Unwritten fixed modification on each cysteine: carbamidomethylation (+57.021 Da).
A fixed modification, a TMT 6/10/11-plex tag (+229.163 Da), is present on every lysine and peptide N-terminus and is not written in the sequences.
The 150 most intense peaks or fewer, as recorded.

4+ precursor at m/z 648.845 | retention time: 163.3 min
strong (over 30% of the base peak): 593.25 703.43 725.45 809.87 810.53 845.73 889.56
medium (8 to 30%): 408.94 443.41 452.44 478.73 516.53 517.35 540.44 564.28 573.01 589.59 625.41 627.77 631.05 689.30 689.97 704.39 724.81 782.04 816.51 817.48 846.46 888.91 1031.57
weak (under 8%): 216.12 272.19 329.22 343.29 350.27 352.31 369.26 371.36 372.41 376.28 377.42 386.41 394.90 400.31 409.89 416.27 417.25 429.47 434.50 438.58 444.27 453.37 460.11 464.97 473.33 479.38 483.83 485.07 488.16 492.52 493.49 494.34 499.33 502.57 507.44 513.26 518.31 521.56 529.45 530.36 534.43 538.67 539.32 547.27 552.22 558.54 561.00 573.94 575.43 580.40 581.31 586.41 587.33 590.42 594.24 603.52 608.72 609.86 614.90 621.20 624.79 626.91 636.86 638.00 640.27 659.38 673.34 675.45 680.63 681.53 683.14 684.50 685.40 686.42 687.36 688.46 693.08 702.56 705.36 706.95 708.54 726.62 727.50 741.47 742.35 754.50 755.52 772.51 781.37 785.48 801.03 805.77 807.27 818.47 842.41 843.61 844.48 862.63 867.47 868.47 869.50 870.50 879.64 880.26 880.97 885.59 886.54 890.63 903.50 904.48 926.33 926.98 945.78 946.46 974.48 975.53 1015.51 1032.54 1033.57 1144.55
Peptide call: SVTWISAGLAEAGHLEGHCLVR
Confidence: near certain
Chemical formula: C111[13C]4H183N32[15N]O33S | Theoretical neutral mass: 2591.3481 Da | Explained intensity: 42% | Backbone bonds with an ion: 12 of 21 | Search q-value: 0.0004 | Protein match: F-box only protein 22 (FBXO22, Q8NEZ5) | Location: 65-86 | Observed mass: 2591.351 Da | Stretches of unproven order: S1-V2, T3-W4, E11-A12, G13-L15, G17-H18, C19-R22
Annotation:
ion	m/z
b5^2	408.94
b2	416.27
b6^2	452.44
b3-H2O	499.33
b8^2	516.53
y15^3	540.44
y4	547.27
y16^3	564.28
b9^2	573.01
y10^2	589.59
y17^3	593.25
y18^3	631.05
b4-H2O	685.40
b4-H2O isotope	686.42
y12^2	689.30
b4	703.43
b4 isotope	704.39
y13^2	724.81
y6	741.47
y6 isotope	742.35
y15^2	809.87
b5	816.51
b5 isotope	817.48
y16^2	845.73
y7	870.50
b6-H2O	885.59
b6-H2O isotope	886.54
y17^2	888.91
b6	903.50
b6 isotope	904.48
b8	1031.57
b8 isotope	1032.54

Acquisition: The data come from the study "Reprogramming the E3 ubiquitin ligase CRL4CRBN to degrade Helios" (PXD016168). Organism of origin: Homo sapiens. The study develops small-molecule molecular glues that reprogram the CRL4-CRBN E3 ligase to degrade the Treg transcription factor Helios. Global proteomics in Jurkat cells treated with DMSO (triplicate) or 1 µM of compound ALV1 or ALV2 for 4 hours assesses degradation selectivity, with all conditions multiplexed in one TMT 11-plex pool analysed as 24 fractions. Sample details: run type: fraction series; strain: Jurkat; material: cells; health: T-cell acute lymphoblastic leukemia cell line; time: 4 hours; tmt channels: vehicle (DMSO) x3, ALV1 1 µM, ALV2 1 µM; fraction: 2. Proteins were proteolysed with trypsin. The mass spectrometer used was Orbitrap Fusion Lumos, with CID as the fragmentation method. The fragment scans are low resolution (about ±0.5 m/z).